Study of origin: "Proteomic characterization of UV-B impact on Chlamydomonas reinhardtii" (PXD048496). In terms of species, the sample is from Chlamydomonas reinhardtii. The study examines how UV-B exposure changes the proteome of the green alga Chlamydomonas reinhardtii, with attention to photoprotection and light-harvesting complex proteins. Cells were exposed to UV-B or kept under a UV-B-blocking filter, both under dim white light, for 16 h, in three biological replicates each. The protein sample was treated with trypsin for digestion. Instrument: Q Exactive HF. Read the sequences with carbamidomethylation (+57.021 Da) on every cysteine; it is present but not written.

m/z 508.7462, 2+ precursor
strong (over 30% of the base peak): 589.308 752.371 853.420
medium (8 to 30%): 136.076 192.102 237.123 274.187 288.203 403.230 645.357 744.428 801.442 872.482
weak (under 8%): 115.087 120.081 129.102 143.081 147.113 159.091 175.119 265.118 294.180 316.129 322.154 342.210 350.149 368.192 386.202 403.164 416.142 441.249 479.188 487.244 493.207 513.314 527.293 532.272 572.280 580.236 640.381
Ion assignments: y1 +R 175.119; y2 +V 274.187; y3 +E 403.230; y4 +W 589.308; y5 +Y 752.371; y6 +T 853.420; b2 +YT 265.118; y3-NH3 386.202; y4-NH3 572.280; a2 237.123; internal-WE 316.129; internal-YW-CO 322.154; internal-YW 350.149; internal-YWE 479.188; internal-TYWE 580.236; immonium Y 136.076; immonium W 159.091
ID: YTYWEVR (confidence 0.99)
Mods: none
Calculated mass: 1015.4763 Da
Mass error: +1.5 ppm
Matched intensity: 66%
Bond coverage: 6 of 6
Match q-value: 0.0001
Residues the ladder does not order: none
Probably co-isolated: AAAGVLEDLR (2+, m/z 507.78): b2 143.081; y2 288.203; y4 532.272; y5 645.357; y6 744.428; y7 801.442; y8 872.482